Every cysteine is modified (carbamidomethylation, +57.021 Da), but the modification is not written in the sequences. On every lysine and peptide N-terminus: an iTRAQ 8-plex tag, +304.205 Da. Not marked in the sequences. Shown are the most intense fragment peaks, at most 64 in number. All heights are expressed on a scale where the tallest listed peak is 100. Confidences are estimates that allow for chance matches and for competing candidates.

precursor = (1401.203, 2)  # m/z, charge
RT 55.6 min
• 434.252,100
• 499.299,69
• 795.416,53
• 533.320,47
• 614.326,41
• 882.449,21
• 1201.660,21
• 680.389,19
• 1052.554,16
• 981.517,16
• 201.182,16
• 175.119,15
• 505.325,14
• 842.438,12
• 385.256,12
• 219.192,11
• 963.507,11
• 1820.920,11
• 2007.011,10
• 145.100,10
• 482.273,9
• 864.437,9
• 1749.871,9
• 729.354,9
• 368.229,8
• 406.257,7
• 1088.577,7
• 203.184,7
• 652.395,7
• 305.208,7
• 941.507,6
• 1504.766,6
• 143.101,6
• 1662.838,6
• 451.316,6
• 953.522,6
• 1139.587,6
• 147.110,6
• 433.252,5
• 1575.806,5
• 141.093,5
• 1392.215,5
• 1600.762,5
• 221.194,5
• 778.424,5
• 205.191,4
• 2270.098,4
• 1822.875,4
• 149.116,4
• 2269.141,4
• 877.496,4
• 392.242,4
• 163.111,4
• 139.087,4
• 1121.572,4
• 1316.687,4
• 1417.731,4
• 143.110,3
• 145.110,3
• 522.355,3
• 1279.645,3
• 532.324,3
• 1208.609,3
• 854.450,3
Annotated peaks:
mz,ion
175.12,y1
385.26,y3
499.30,y4
614.33,y5
729.35,y6
842.44,y7
941.51,y8
1088.58,y9
1201.66,y10
1316.69,y11
1417.73,y12
1504.77,y13
1575.81,y14
1662.84,y15
1749.87,y16
1820.92,y17
2007.01,y19
434.25,b1
533.32,b2
680.39,b3
795.42,b4
882.45,b5
981.52,b6
1052.55,b7
1139.59,b8
1600.76,b13
368.23,y3-NH3
482.27,y4-NH3
864.44,b5-H2O
963.51,b6-H2O
1121.57,b8-H2O
1208.61,b9-H2O
1279.65,b10-H2O
406.26,a1
505.33,a2
652.40,a3
953.52,a6
1392.22,precursor-H2O(2+)
First choice: EVFDSVASSASTDLFVLDDNPIR
Assignment confidence: confident
Molecular formula: C116[13C]7H193N30[15N]O43 | Monoisotopic mass: 2800.4074 Da | Backbone bonds with an ion: 21 of 22 | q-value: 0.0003 | Taxon: Penaeus vannamei | Observed mass: 2800.391 Da | Residues the ladder does not order: P21-I22

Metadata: The origin of the sample is Penaeus vannamei. Proteins were proteolysed with trypsin. Instrument: Q Exactive HF.